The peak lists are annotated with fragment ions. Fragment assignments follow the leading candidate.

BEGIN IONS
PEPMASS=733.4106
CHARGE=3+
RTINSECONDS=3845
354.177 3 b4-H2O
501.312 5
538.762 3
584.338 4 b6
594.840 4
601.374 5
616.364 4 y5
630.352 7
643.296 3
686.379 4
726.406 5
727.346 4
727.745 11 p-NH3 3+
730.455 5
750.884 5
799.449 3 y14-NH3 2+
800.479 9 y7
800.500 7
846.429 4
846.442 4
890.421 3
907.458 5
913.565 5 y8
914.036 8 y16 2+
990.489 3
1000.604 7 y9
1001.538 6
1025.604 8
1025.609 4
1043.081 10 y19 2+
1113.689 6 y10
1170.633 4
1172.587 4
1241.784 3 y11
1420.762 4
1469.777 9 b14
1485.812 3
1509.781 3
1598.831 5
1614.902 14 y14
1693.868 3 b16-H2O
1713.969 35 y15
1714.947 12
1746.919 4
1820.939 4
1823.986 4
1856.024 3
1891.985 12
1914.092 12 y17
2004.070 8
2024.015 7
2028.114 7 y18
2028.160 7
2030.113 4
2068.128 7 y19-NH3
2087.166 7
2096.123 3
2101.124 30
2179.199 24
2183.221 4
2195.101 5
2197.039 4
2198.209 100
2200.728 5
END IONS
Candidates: {"IGNSLVEEDKLSLAIEILNK": 0.99}
Molecular formula: C97H168N24O33 | Monoisotopic mass: 2197.2206 Da | Bond coverage: 13 of 19 | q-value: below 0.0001 | Protein: Phosphoglycerate kinase (pgk, A0A3M7LE31) | Protein positions: 234-253 | Protein's organism: Chryseobacterium nematophagum | Observed mass: 2197.210 Da | Residues whose order the peaks leave open: E7-D9, E16-K20

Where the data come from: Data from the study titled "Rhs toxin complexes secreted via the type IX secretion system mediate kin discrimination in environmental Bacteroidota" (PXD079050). The sample under study is from Chryseobacterium nematophagum. The enzyme used for digestion was trypsin. Recorded on timsTOF HT.